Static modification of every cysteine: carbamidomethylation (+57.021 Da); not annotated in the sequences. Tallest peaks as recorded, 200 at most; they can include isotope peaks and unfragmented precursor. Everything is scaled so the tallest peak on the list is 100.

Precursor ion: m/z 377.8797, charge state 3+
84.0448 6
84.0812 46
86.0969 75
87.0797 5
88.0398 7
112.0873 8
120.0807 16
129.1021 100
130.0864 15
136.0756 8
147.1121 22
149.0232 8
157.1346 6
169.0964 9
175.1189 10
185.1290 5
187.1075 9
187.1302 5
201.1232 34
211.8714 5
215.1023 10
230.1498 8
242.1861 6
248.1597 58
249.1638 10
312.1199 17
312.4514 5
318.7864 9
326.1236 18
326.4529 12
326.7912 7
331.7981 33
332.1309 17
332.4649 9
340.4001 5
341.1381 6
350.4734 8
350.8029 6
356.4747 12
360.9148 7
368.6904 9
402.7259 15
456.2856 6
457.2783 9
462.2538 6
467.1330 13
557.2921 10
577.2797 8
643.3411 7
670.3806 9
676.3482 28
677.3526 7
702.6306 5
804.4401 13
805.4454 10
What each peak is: 147.1121 [y1 +K], 248.1597 [y2 +T], 462.2538 [y4 +VD], 577.2797 [y5 +D], 676.3482 [y6 +V], 804.4401 [y7 +K], 402.7259 [y7^2], 215.1023 [b2 +VD], 456.2856 [b4 +IK], 670.3806 [b6 +VD], 129.1021 [y1-18], 130.0864 [y1-17], 230.1498 [y2-18], 187.1075 [a2], 84.0812 [Imm-K-17], 86.0969 [Imm-L/I], 88.0398 [Imm-D], 249.1638 [y2 iso1], 677.3526 [y6 iso1], 805.4454 [y7 iso1]
Call: VDIKVDVDTK [near certain, 99%]
Modified residues: none
Theoretical neutral mass: 1130.6183 Da
Precursor mass error: -0.9 ppm
Explained intensity: 56%
Bonds covered: 7 of 9
Observed mass: 1130.617 Da

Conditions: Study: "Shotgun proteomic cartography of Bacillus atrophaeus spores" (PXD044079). The sample was taken from Bacillus atrophaeus ATCC 9372. The enzyme used for digestion was trypsin. For these measurements the instrument was Q Exactive HF.